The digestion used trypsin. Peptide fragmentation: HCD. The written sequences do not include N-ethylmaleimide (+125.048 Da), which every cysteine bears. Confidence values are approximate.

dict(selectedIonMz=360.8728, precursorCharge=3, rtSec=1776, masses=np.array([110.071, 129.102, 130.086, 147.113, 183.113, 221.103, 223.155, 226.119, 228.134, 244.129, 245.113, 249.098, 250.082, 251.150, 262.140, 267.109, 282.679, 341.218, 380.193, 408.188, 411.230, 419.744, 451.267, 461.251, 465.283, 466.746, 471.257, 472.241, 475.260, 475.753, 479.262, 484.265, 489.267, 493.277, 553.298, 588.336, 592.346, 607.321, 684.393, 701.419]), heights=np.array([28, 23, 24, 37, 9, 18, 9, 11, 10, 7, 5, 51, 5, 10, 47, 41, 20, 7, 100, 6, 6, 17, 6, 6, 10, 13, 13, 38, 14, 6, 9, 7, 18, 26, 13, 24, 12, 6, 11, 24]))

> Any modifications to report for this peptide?
The answer is no.

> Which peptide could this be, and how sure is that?
LEHIVQVDK (99%)

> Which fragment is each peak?
110.07 -> imm H; 129.10 -> y1-H2O; 130.09 -> y1-NH3; 147.11 -> y1; 223.16 -> internal HI-CO; 228.13 -> internal VQ; 244.13 -> y2-H2O; 245.11 -> y2-NH3; 249.10 -> internal EH-H2O; 251.15 -> internal HI; 262.14 -> y2; 267.11 -> internal EH; 341.22 -> internal IVQ; 380.19 -> b3; 411.23 -> y7-NH3²⁺; 419.74 -> y7²⁺; 465.28 -> a4; 471.26 -> y4-H2O; 472.24 -> y4-NH3; 475.75 -> y8-NH3²⁺; 479.26 -> internal EHIV; 484.27 -> y8²⁺; 489.27 -> y4; 493.28 -> b4; 588.34 -> y5; 592.35 -> b5; 684.39 -> y6-NH3; 701.42 -> y6